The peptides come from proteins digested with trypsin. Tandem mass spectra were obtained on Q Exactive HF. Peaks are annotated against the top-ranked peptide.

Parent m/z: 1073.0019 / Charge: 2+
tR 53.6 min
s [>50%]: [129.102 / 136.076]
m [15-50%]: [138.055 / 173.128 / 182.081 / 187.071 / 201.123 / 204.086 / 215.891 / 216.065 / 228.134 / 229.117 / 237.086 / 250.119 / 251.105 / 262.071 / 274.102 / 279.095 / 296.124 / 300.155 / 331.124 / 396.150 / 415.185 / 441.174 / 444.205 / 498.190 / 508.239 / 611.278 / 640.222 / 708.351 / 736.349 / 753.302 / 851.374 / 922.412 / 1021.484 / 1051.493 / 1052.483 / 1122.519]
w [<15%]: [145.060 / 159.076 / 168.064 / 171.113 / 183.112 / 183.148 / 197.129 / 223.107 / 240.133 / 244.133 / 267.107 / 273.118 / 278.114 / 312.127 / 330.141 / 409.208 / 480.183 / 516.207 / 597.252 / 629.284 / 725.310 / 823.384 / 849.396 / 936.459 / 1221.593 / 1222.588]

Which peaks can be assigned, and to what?
y1 182.08, y2 296.12, y3 409.21, b2 201.12, b6 708.35, b7 823.38, b8 936.46, b9 1051.49, b10 1122.52, b11 1221.59, y2-H2O 278.11, y2-NH3 279.10, b2-H2O 183.11, a2 173.13, internal AVG 228.13, internal GAGS 273.12, internal SGE 274.10, internal LDA 300.16, internal GSGE 331.12, internal DLDA 415.19, internal KSYE 508.24, immonium Y 136.08, b11 13C 1222.59

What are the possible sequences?
SIKSYEDLDAVGGAGSGELNY [very high]

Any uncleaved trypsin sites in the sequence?
1, on the C-terminal side of K3.

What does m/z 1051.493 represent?
Ion: b9. m/z: 1051.493. Corresponds to the first 9 residues (SIKSYEDLD), charge 1+.

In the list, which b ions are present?
b2, b6, b7, b8, b9, b10 and b11.

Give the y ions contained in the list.
y1, y2 and y3.